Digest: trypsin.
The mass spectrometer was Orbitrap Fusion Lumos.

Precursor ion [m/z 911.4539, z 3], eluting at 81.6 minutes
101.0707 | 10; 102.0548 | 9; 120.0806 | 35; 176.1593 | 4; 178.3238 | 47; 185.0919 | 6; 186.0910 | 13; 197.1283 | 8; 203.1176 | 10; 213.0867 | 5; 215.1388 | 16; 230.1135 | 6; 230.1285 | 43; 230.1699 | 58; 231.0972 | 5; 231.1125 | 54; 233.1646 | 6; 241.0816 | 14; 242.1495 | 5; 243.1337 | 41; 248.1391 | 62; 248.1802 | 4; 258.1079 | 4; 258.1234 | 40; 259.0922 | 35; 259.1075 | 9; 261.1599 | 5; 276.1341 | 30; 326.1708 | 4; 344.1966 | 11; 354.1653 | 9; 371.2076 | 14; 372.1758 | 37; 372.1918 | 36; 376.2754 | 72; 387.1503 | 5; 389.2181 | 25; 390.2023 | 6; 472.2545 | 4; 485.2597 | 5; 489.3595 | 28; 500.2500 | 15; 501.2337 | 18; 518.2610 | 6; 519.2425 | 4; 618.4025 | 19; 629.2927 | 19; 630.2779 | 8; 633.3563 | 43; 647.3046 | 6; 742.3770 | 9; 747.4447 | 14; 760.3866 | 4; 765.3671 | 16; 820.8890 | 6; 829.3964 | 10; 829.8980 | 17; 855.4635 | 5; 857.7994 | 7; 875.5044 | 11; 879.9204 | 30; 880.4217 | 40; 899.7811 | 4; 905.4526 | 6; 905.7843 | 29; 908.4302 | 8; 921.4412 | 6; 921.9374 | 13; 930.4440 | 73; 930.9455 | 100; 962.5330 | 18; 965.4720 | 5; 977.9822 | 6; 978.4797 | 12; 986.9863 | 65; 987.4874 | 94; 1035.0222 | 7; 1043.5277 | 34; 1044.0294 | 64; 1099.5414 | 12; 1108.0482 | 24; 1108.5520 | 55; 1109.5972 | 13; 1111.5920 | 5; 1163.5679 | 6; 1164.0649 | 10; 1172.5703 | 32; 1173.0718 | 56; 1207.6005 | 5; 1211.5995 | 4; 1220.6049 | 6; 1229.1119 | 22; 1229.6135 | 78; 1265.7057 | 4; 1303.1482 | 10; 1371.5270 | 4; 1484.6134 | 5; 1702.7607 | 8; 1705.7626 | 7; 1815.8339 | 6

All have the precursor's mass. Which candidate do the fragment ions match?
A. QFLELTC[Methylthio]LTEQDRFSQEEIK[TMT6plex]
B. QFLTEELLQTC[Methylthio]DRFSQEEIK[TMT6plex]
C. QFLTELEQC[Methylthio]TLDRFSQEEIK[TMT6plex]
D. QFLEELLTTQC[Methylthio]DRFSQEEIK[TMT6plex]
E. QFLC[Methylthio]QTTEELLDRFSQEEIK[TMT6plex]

D, QFLEELLTTQC[Methylthio]DRFSQEEIK[TMT6plex].

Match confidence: 99%
Fragment annotation: 930.9455 y(13)^2 isotope; 987.4874 y(14)^2 isotope; 930.4440 y(13)^2; 376.2754 y(1); 986.9863 y(14)^2; 1044.0294 y(15)^2 isotope; 248.1391 a(2); 230.1699 cleaved tag; 1173.0718 y(17)^2 isotope; 1108.5520 y(16)^2 isotope; 633.3563 y(8)^2; 243.1337 int LE; 880.4217 y(12)^2 isotope; 258.1234 b(2)-H2O; 372.1758 int LEE; 372.1918 b(3)-NH3; 259.0922 int EE; 120.0806 immonium F; 1043.5277 y(15)^2; 1172.5703 y(17)^2; 879.9204 y(12)^2; 276.1341 b(2); 905.7843 precursor-NH3^3; 489.3595 y(2); 389.2181 b(3); 1108.0482 y(16)^2; 1229.1119 y(18)^2; 629.2927 b(5)-H2O; 618.4025 y(3); 501.2337 b(4)-NH3; 962.5330 y(6); 829.8980 y(11)^2 isotope; 215.1388 int LT; 765.3671 y(10)^2; 500.2500 b(4)-H2O; 747.4447 y(4); 241.0816 int EE-H2O; 371.2076 b(3)-H2O; 1109.5972 y(7); 921.9374 y(13)-NH3^2; 978.4797 y(14)-NH3^2; 1099.5414 y(16)-NH3^2; 875.5044 y(5); 1164.0649 y(17)-NH3^2; 101.0707 a(1); 829.3964 y(11)^2; 102.0548 immonium E; 742.3770 b(6)-H2O; 354.1653 int LEE-H2O; 259.1075 b(2)-NH3; 197.1283 int LT-H2O; 630.2779 b(5)-NH3; 1035.0222 y(15)-NH3^2; 1220.6049 y(18)-NH3^2; 905.4526 precursor-H2O^3; 921.4412 y(13)-H2O^2; 1163.5679 y(17)-H2O^2; 230.1135 int TQ; 647.3046 b(5); 977.9822 y(14)-H2O^2; 820.8890 y(11)-NH3^2; 518.2610 b(4); 233.1646 int FL-CO; 390.2023 int FLE; 231.0972 int EE-CO; 485.2597 int LEEL; 261.1599 int FL; 855.4635 b(7)-H2O; 387.1503 int QEE; 519.2425 int FLEE; 1265.7057 y(8); 258.1079 int QE; 760.3866 b(6)